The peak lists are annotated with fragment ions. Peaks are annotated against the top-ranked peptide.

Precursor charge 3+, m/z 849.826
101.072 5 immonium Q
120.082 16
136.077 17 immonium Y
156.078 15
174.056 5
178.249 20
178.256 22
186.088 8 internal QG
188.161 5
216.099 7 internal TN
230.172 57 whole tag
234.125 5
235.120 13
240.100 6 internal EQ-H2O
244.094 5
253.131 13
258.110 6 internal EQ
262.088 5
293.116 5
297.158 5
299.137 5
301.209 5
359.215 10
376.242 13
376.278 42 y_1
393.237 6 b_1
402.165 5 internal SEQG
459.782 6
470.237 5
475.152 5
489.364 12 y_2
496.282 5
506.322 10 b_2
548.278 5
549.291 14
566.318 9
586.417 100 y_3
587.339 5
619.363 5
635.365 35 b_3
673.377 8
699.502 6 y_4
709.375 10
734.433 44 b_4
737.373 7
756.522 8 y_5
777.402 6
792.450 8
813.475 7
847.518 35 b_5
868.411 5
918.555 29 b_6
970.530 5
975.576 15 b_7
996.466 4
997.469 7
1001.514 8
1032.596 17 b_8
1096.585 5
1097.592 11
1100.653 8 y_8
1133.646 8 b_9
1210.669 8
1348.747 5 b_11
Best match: [TMT6plex]-YLEVLAGGTTNVSEQGIPLK[TMT6plex], probability 99%
Mods: a TMT 6/10/11-plex tag on the N-terminus and a TMT 6/10/11-plex tag on K20; Chemical formula: C109[13C]8H193N25[15N]2O35; Theoretical neutral mass: 2546.4361 Da; Intensity explained: 60%; Bond coverage: 16 of 19; Species: Desulfitobacterium hafniense; Order not fixed by the main ion series: T10-N11, S13-Q15

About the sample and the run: Origin (species): Desulfitobacterium hafniense DCB-2. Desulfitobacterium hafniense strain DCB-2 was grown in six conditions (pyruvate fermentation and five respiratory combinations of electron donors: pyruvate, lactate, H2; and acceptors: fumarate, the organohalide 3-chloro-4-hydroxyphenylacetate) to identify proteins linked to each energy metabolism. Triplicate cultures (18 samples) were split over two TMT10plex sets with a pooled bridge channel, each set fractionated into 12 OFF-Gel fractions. Conditions of this sample: strain: DCB-2; material: cells; extract: OFF-Gel peptide fraction; fraction: 01. The protease here was trypsin. These are HCD spectra acquired on Orbitrap Fusion Lumos.